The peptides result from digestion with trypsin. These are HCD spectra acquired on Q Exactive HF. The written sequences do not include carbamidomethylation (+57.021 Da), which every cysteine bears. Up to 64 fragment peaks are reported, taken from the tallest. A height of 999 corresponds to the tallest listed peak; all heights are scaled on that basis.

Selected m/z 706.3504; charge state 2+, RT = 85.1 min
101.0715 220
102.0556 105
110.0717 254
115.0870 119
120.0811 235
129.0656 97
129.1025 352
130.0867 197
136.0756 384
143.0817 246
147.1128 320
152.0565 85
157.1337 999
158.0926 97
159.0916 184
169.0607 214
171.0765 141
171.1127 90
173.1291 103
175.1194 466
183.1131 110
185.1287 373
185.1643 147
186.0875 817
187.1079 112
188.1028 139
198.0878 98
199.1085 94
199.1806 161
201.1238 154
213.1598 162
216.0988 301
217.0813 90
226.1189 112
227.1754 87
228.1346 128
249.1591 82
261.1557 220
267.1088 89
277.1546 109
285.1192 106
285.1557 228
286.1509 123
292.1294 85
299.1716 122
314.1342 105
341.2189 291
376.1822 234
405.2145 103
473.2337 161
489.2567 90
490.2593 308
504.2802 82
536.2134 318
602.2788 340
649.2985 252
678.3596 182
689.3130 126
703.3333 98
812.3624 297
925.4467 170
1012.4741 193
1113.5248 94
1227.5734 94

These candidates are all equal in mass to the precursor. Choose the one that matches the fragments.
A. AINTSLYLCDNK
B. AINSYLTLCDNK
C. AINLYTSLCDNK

Best fit: A
Matched fragment ions of the b and y series: 12 for A, 9 for B and 9 for C.

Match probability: 99%
Peak labels: 157.1337 a2, 136.0756 imm Y, 185.1287 b2, 129.1025 y1-H2O, 147.1128 y1, 536.2134 y4, 812.3624 y6, 649.2985 y5, 376.1822 y3, 261.1557 y2, 130.0867 y1-NH3, 1012.4741 y8, 925.4467 y7, 299.1716 b3, 1113.5248 y9, 1227.5734 y10